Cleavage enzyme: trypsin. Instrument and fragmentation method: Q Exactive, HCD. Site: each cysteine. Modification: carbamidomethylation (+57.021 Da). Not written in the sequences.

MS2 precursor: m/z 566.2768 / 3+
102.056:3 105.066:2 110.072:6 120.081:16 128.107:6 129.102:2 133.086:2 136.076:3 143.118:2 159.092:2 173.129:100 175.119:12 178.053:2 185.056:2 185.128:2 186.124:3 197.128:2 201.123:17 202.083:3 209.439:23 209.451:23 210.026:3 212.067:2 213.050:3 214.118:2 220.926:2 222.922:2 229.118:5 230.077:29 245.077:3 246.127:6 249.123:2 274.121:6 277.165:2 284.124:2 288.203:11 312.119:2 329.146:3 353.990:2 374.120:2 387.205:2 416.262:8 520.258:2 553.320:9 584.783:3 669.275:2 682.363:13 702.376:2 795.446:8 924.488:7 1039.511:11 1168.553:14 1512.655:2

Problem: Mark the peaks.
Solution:
* 175.119 = y1
* 288.203 = y2
* 416.262 = y3
* 553.320 = y4
* 277.165 = y4²⁺
* 682.363 = y5
* 795.446 = y6
* 924.488 = y7
* 1039.511 = y8
* 520.258 = y8²⁺
* 1168.553 = y9
* 584.783 = y9²⁺
* 201.123 = b2
* 173.129 = a2
* 186.124 = internal NV-CO
* 202.083 = internal DN-CO
* 214.118 = internal NV
* 229.118 = internal ID
* 230.077 = internal DN
* 245.077 = internal ED
* 329.146 = internal DNV
* 374.120 = internal EDE
* 102.056 = imm. E
* 110.072 = imm. H

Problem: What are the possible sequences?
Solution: SIDNVEDEIEHQLR, probability 0.99

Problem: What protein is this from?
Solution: Tektin (A0A1I8ICR0), residues 429 to 442; it is shared, with other genes numbering 2.

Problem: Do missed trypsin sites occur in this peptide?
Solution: Zero.